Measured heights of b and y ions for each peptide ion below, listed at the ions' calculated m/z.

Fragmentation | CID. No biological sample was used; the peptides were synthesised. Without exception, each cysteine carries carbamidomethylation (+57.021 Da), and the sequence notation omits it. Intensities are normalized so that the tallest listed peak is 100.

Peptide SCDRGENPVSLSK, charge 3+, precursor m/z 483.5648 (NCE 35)
234.145	5 "y_2"
248.070	14 "b_2"
288.613	3 "b_5^2"
315.695	84 "y_6^2"
347.229	8 "y_3"
353.135	12 "b_6^2"
363.097	2 "b_3"
372.716	18 "y_7^2"
410.156	47 "b_7^2"
434.261	75 "y_4"
437.237	1 "y_8^2"
458.683	22 "b_8^2"
465.748	4 "y_9^2"
508.217	13 "b_9^2"
519.198	2 "b_4"
533.329	20 "y_5"
543.799	7 "y_10^2"
551.733	5 "b_10^2"
576.219	2 "b_5"
601.312	100 "y_11^2"
608.275	1 "b_11^2"
630.382	97 "y_6"
651.791	2 "b_12^2"
681.328	10 "y_12^2"
705.262	24 "b_6"
744.425	11 "y_7"
819.305	34 "b_7"
873.468	2 "y_8"

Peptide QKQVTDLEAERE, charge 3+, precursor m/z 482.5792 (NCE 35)
148.060	3 "y_1"
217.106	2 "y_3^2"
252.624	6 "y_4^2"
293.171	3 "b_5^2"
304.162	10 "y_2"
317.146	4 "y_5^2"
350.685	8 "b_6^2"
373.688	20 "y_6^2"
385.219	3 "b_3"
407.227	20 "b_7^2"
431.201	5 "y_7^2"
433.204	32 "y_3"
471.748	48 "b_8^2"
504.241	100 "y_4"
507.267	13 "b_9^2"
571.788	4 "b_10^2"
585.336	3 "b_5"
595.288	3 "y_10^2"
633.284	66 "y_5"
649.839	12 "b_11^2"
659.336	2 "y_11^2"
700.362	8 "b_6"
746.368	11 "y_6"
813.446	5 "b_7"
861.395	7 "y_7"

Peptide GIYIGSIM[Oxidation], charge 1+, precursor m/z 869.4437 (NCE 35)
279.137	8 "y_2"
334.176	10 "b_3"
366.169	12 "y_3"
423.191	45 "y_4"
447.260	8 "b_4"
504.282	12 "b_5"
536.275	100 "y_5"
591.314	51 "b_6"
699.338	96 "y_6"
704.398	98 "b_7"

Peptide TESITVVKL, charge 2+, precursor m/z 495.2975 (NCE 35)
229.670	3 "y_4^2"
231.098	44 "b_2"
260.197	27 "y_2"
318.130	5 "b_3"
359.265	10 "y_3"
380.252	1 "y_7^2"
429.750	43 "b_8^2"
431.214	4 "b_4"
458.334	8 "y_4"
532.261	3 "b_5"
559.381	25 "y_5"
631.330	9 "b_6"
672.465	10 "y_6"
730.398	21 "b_7"
759.497	100 "y_7"
858.493	14 "b_8"

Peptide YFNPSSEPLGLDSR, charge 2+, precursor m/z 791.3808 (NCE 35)
262.151	8 "y_2"
311.139	10 "b_2"
377.178	6 "y_3"
425.182	19 "b_3"
487.251	2 "y_9^2"
490.262	3 "y_4"
522.235	1 "b_4"
530.767	1 "y_10^2"
547.283	12 "y_5"
579.293	16 "y_11^2"
609.267	2 "b_5"
636.315	47 "y_12^2"
660.367	2 "y_6"
696.299	4 "b_6"
709.849	2 "y_13^2"
757.420	65 "y_7"
825.341	19 "b_7"
886.463	16 "y_8"
973.495	11 "y_9"
1035.478	7 "b_9"
1060.527	6 "y_10"
1092.500	1 "b_10"
1157.580	100 "y_11"
1205.584	8 "b_11"
1271.623	15 "y_12"
1320.611	7 "b_12"

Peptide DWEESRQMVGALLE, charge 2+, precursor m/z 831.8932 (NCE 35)
261.145	8 "y_2"
374.229	11 "y_3"
445.266	3 "y_4"
466.199	1 "b_7^2"
502.287	17 "y_5"
531.719	1 "b_8^2"
552.298	1 "y_10^2"
560.199	3 "b_4"
581.253	3 "b_9^2"
601.356	12 "y_6"
609.764	3 "b_10^2"
645.283	51 "b_11^2"
647.231	3 "b_5"
681.340	3 "y_12^2"
701.825	100 "b_12^2"
732.396	8 "y_7"
758.367	93 "b_13^2"
774.380	9 "y_13^2"
803.332	30 "b_6"
860.455	4 "y_8"
931.390	8 "b_7"
1016.556	5 "y_9"
1062.431	18 "b_8"
1103.588	5 "y_10"
1161.499	56 "b_9"
1218.521	6 "b_10"
1232.630	3 "y_11"
1289.558	36 "b_11"
1402.642	25 "b_12"

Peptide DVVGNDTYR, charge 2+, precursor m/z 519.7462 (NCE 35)
175.119	2 "y_1"
215.103	32 "b_2"
314.171	18 "b_3"
338.182	3 "y_2"
371.193	4 "b_4"
412.698	100 "y_7^2"
439.230	5 "y_3"
462.233	4 "y_8^2"
485.235	3 "b_5"
554.257	6 "y_4"
600.262	2 "b_6"
668.300	12 "y_5"
701.310	2 "b_7"
725.321	81 "y_6"
824.390	73 "y_7"
864.373	1 "b_8"

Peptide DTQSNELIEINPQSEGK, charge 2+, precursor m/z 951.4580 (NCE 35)
420.209	5 "y_4"
548.267	1 "y_5"
557.791	2 "y_10^2"
645.320	41 "y_6"
675.258	7 "b_6"
759.363	92 "y_7"
788.342	11 "b_7"
843.421	5 "y_15^2"
872.447	25 "y_8"
893.945	1 "y_16^2"
901.426	32 "b_8"
1001.490	100 "y_9"
1030.469	17 "b_9"
1114.574	29 "y_10"
1143.553	43 "b_10"
1227.658	15 "y_11"
1257.596	16 "b_11"
1356.701	5 "y_12"
1470.743	2 "y_13"
1482.707	3 "b_13"
1557.776	3 "y_14"
1569.739	2 "b_14"
1698.782	3 "b_15"

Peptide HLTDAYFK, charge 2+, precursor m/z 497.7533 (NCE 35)
147.113	4 "y_1"
234.116	3 "b_4^2"
251.150	53 "b_2"
294.181	13 "y_2"
351.166	2 "b_6^2"
352.198	3 "b_3"
372.682	2 "y_6^2"
424.701	3 "b_7^2"
429.224	2 "y_7^2"
457.245	4 "y_3"
467.225	33 "b_4"
528.282	45 "y_4"
538.262	5 "b_5"
643.309	7 "y_5"
701.325	20 "b_6"
744.356	100 "y_6"
848.394	21 "b_7"
857.440	33 "y_7"

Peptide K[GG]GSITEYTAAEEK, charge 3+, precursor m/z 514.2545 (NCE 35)
276.155	20 "y_2"
300.167	3 "b_2"
301.169	9 "b_5^2"
324.664	15 "y_6^2"
365.690	22 "b_6^2"
387.199	6 "b_3"
405.198	16 "y_3"
406.195	57 "y_7^2"
447.222	62 "b_7^2"
470.717	20 "y_8^2"
476.235	100 "y_4"
497.746	92 "b_8^2"
500.283	13 "b_4"
533.264	38 "b_9^2"
547.272	79 "y_5"
568.783	23 "b_10^2"
601.330	16 "b_5"
621.298	4 "y_11^2"
633.304	7 "b_11^2"
648.320	53 "y_6"
697.825	11 "b_12^2"
730.373	36 "b_6"
811.383	19 "y_7"
893.436	14 "b_7"
940.426	4 "y_8"
994.484	1 "b_8"